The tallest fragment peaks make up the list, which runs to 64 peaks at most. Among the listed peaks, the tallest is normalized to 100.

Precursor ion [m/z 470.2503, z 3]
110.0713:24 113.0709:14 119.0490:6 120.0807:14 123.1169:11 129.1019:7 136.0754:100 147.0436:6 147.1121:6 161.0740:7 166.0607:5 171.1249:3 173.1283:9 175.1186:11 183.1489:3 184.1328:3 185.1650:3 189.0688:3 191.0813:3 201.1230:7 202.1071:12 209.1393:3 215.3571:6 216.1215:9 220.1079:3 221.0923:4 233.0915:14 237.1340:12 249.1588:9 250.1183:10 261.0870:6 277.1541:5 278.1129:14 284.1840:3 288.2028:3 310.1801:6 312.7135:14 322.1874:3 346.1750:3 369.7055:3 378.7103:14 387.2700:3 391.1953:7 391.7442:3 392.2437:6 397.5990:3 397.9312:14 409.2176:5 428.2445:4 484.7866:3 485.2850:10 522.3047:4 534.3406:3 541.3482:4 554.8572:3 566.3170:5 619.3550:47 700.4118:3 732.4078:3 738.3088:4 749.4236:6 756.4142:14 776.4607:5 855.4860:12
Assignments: 110.0713 = immonium H, 136.0754 = immonium Y, 175.1186 = y1, 209.1393 = int. VH-CO, 237.1340 = int. VH, 249.1588 = int. YI-CO, 250.1183 = a2, 261.0870 = b2-NH3, 277.1541 = int. YI, 278.1129 = b2, 310.1801 = y5^2, 378.7103 = y6^2, 391.1953 = int. NYI, 409.2176 = y3, 428.2445 = y7^2, 484.7866 = y8^2, 522.3047 = y4, 566.3170 = y9^2, 619.3550 = y5, 756.4142 = y6, 855.4860 = y7
Top candidate: YNYIVHPLAYR [high, 99%]
Formula: C68H97N17O16 | Precursor error: -0.6 ppm | Explained intensity: 55% | Backbone bonds with an ion: 8 of 10 | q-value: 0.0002 | Stretches of unproven order: Y1-N2, A9-Y10

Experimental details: The protein sample was treated with trypsin for digestion. MS2 spectra: HCD, acquired on Q Exactive HF-X.